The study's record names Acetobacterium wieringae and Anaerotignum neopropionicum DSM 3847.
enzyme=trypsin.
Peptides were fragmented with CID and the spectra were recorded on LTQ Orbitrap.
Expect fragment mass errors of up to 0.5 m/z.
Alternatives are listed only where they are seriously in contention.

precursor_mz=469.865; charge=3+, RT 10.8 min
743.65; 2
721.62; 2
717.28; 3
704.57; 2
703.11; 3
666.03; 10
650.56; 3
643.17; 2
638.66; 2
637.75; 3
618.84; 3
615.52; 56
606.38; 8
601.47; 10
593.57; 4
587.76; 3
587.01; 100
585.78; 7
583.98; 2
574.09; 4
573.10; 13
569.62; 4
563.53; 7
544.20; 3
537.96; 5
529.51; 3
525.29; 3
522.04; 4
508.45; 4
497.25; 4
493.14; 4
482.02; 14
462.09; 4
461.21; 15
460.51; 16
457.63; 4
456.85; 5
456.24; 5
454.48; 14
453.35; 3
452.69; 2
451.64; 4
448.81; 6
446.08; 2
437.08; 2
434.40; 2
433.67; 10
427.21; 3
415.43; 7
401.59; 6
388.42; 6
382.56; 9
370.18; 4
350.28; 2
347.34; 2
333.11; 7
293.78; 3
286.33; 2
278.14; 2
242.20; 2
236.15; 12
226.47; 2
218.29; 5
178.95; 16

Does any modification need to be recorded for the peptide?
Yes. Modification entry: carbamidomethylation on C4, carbamidomethylation on C7 and carbamidomethylation on C11.

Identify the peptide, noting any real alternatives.
RNPC[+57.0215]HHC[+57.0215]PIGC[+57.0215], 0.98

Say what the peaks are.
[(178.95, "y1"), (236.15, "y2"), (482.02, "b7^2"), (587.01, "b9^2"), (615.52, "b10^2")]

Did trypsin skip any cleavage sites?
1 missed: after R1.

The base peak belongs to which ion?
Ion b9^2 is the peak at m/z 587.01: the first 9 residues (RNPCHHCPI), charge 2+.

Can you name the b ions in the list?
b7, b9 and b10.